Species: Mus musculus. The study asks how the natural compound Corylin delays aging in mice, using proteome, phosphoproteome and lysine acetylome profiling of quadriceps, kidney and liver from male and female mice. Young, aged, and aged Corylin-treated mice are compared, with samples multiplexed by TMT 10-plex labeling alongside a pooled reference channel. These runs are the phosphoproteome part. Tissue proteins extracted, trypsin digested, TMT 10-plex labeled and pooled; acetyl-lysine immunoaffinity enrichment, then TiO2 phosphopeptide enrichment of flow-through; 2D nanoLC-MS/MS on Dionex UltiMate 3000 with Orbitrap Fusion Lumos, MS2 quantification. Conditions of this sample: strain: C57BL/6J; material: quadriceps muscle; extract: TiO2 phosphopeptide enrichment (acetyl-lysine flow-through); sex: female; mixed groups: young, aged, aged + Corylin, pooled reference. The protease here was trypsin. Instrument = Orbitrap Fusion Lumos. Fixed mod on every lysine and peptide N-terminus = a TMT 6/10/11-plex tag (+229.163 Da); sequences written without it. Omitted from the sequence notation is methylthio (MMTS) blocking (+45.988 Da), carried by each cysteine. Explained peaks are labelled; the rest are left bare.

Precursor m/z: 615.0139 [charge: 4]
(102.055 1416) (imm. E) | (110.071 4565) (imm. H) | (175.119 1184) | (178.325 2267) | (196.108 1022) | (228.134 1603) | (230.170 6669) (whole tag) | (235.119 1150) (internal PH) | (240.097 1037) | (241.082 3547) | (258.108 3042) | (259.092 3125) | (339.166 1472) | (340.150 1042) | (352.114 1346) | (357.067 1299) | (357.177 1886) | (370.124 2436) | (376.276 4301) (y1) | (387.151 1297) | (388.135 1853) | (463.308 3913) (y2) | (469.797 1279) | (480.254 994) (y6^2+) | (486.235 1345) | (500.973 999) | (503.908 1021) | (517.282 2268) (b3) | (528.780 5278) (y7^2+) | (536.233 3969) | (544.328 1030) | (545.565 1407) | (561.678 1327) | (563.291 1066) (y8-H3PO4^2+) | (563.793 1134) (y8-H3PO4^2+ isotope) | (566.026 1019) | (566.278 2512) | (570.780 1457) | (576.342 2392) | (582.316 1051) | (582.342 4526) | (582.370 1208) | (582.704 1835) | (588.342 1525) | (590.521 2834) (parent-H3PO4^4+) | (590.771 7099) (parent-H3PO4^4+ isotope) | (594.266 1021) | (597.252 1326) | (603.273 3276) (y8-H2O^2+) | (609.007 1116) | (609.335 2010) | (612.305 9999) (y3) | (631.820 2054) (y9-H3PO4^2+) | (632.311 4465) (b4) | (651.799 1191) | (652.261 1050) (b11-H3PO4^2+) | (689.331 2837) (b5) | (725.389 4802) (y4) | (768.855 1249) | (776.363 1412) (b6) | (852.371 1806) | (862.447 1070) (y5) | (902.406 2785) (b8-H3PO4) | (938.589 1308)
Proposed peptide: GTEDGSGS[Phospho]PHS[Phospho]PPHLCSK
Probability correct: 0.95
Other contenders: none found
Formula: C90[13C]8H157N25[15N]2O38P2S2 | Calculated monoisotopic mass: 2456.0309 Da | Precursor mass error: -1.8 ppm | Explained intensity: 52% | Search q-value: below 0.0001 | Protein match: Serine/threonine-protein kinase WNK1 (Wnk1, P83741) | Order not shown by the fragments: G1-E3, G7-S11